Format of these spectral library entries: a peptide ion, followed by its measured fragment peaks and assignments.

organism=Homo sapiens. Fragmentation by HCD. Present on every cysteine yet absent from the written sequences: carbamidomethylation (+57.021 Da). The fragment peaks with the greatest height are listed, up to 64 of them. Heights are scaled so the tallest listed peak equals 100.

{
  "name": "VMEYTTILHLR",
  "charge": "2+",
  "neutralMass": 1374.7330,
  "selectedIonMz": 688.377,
  "productMz": [110.072,120.082,129.103,130.087,136.076,147.113,155.119,159.077,159.092,159.113,171.150,175.120,183.150,187.072,199.182,201.124,203.122,211.145,217.137,227.104,227.176,231.117,233.096,249.161,261.092,265.120,268.166,288.203,293.116,296.126,301.188,315.041,360.159,376.152,408.238,425.263,427.268,446.140,446.766,455.773,477.204,497.276,507.190,508.799,537.316,538.349,564.316,573.325,610.362,638.843,651.435,665.410,674.398,700.406,752.482,789.421,853.529,910.544,999.570,1016.594,1127.628,1145.637,1189.603,1276.682],
  "intensity": [9,19,18,8,19,10,60,4,7,4,7,21,10,4,7,7,96,4,4,8,7,55,4,3,23,15,7,12,4,8,21,13,36,8,4,34,8,7,4,4,4,4,6,11,4,51,10,12,4,19,33,6,4,16,53,9,94,18,4,85,11,100,7,9],
  "ion": ["imm(H)","","","","imm(Y)","","","","","","","y1","","","IL-CO internal","","a2","","","","IL internal","b2","ME-CO internal","","ME internal","YT internal","","y2","EY internal","","","","b3","","y3-NH3","y3","y7²⁺","","","","","","","y8²⁺","","y4","y9-H2O²⁺","y9²⁺","","y10²⁺","y5","","","","y6","","y7","","y8-NH3","y8","y9-H2O","y9","","y10"]
}
ID confidence: 0.99

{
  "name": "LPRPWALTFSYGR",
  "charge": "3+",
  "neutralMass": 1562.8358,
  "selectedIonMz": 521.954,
  "productMz": [112.087,120.081,125.071,130.065,136.076,158.093,172.108,175.119,183.150,187.144,207.113,215.114,215.139,221.128,223.107,232.140,235.107,249.124,254.162,255.151,256.145,284.139,301.059,311.694,347.213,349.235,355.175,361.209,367.245,378.177,395.203,403.756,464.226,465.211,482.236,509.299,537.293,564.359,580.335,592.359,608.330,611.292,612.281,622.384,629.304,650.379,686.327,693.419,712.337,713.449,716.879,721.414,725.884,730.352,740.336,804.453,806.503,823.464,825.424,834.499,843.440,917.538,935.546,1197.597],
  "intensity": [4,37,4,14,10,11,4,22,5,5,6,11,4,24,10,11,4,5,19,4,5,8,4,4,8,5,7,6,9,7,29,6,4,5,100,5,5,3,4,9,13,7,5,7,68,14,5,34,4,4,15,73,8,47,7,7,15,4,4,18,5,8,4,4],
  "ion": ["imm(R-NH3)","imm(F)","","","imm(Y)","y1-NH3","","y1","a2","LT-CO internal","FS-CO internal","y2-NH3","LT internal","TF-CO internal","","y2","FS internal","TF internal","PR internal","","PW-CO internal","PW internal","","","","b3-H2O","PWA internal","b6²⁺","b3","y3-NH3","y3","","y4-H2O","y4-NH3","y4","","PRPW internal","","","","PRPWA internal","y5-H2O","y5-NH3","a5","y5","b5","","a6","y6-H2O","","y12-H2O²⁺","b6","y12²⁺","y6","","","a7","","y7-H2O","b7","y7","b8-H2O","b8","y10"]
}
ID confidence: 0.99